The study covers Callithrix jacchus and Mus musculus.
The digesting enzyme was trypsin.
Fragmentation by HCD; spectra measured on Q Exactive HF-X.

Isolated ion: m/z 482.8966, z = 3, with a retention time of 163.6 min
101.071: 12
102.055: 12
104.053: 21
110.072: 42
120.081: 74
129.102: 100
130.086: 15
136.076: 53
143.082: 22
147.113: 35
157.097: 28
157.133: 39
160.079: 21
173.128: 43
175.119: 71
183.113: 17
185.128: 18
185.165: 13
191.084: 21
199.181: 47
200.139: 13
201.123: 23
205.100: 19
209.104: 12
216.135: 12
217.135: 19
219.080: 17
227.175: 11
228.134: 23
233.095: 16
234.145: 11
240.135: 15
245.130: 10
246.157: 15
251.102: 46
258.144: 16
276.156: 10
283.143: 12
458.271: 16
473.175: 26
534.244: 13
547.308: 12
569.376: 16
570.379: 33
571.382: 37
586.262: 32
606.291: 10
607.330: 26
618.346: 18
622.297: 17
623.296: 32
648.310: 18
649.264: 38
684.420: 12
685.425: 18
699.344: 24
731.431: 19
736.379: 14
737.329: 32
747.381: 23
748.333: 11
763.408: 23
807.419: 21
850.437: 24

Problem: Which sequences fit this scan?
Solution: DYHGILVDEEEK - near certain, 99%

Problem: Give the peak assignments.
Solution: 102.055 -> E immonium, 110.072 -> H immonium, 129.102 -> y1-H2O, 130.086 -> y1-NH3, 136.076 -> Y immonium, 147.113 -> y1, 251.102 -> a2, 258.144 -> y2-H2O, 276.156 -> y2, 473.175 -> b4, 534.244 -> y4, 586.262 -> b5, 649.264 -> y5, 699.344 -> b6, 748.333 -> y6

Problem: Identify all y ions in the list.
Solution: y1, y2, y4, y5 and y6.

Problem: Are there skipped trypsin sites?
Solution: Missed cleavages: none.